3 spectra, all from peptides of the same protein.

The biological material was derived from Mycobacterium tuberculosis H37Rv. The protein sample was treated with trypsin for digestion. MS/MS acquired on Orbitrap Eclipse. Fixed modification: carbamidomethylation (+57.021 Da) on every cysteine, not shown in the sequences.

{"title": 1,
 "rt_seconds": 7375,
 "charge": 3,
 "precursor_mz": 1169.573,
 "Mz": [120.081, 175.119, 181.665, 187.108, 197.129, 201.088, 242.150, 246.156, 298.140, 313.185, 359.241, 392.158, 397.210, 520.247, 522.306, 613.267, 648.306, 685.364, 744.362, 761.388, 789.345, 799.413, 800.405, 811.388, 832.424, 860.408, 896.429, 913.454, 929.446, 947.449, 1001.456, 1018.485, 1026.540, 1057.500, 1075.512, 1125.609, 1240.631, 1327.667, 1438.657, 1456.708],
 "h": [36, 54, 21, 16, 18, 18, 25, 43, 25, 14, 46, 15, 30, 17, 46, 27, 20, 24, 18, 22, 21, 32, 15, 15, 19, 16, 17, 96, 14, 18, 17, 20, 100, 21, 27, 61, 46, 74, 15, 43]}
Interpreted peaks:
120.08 → Imm-F
175.12 → y1
201.09 → int AE
242.15 → b2
246.16 → y2
313.19 → b3
359.24 → y3
392.16 → int NNY
397.21 → b4-NH3
522.31 → y4
648.31 → b6
685.36 → y5
744.36 → b7-NH3
761.39 → b7
799.41 → y6
832.42 → b8
896.43 → y7-NH3
913.45 → y7
929.45 → b9-H2O
947.45 → b9
1001.46 → b10-NH3
1018.49 → b10
1026.54 → y8
1057.50 → b11-H2O
1075.51 → b11
1125.61 → y9
1240.63 → y10
1327.67 → y11
1438.66 → b14
1456.71 → y12
ID: QLATSM(ox)LADAGFTDVTVAEIESDVLNNYYIAR
How sure: very high

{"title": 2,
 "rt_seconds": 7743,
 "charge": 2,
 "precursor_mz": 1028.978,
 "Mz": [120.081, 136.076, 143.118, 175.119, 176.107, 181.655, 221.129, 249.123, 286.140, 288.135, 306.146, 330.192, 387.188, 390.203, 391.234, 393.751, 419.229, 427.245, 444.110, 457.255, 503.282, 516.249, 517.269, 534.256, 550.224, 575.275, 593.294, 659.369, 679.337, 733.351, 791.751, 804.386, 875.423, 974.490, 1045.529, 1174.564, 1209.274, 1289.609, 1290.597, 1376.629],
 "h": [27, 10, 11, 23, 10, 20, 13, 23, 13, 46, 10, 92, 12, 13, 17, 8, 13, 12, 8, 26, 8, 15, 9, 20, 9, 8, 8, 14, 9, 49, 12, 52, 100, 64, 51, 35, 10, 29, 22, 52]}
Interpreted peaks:
120.08 → Imm-F
175.12 → y1
221.13 → a2
249.12 → b2
286.14 → int GID
288.14 → b3-H2O
306.15 → b3
387.19 → int TGID
391.23 → a4
419.23 → b4
516.25 → b5-H2O
534.26 → b5
575.28 → y5
733.35 → y7
804.39 → y8
875.42 → y9
974.49 → y10
1045.53 → y11
1174.56 → y12
1289.61 → y13
1376.63 → y14
ID: FTGIDFSDEAVAAGTEEAAR
How sure: very high

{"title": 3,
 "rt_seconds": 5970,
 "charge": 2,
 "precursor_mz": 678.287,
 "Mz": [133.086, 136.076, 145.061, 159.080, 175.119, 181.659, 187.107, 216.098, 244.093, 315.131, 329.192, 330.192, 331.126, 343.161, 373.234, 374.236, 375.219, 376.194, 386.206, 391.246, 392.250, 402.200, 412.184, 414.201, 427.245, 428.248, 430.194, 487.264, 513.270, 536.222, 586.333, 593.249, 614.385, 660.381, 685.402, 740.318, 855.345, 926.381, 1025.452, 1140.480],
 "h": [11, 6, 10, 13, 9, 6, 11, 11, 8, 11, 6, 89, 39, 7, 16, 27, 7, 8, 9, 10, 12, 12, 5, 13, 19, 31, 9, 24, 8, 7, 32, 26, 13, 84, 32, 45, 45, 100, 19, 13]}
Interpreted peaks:
145.06 → b2
175.12 → y1
216.10 → b3
244.09 → int GAD
331.13 → b4
343.16 → int GADV
376.19 → y4
402.20 → a5
412.18 → b5-H2O
430.19 → b5
536.22 → y5
593.25 → y6
740.32 → y7
855.35 → y8
926.38 → y9
1025.45 → y10
1140.48 → y11
ID: SGADVADFGCGSGR
How sure: very high

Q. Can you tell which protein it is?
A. S-adenosylmethionine-dependent methyltransferase Rv2258c (Rv2258c, O53532).

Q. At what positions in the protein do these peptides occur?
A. SGADVADFGCGSGR (171-184), FTGIDFSDEAVAAGTEEAAR (198-217), QLATSMLADAGFTDVTVAEIESDVLNNYYIAR (321-352).

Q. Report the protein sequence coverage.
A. 19% of the protein: 66 of 353 residues.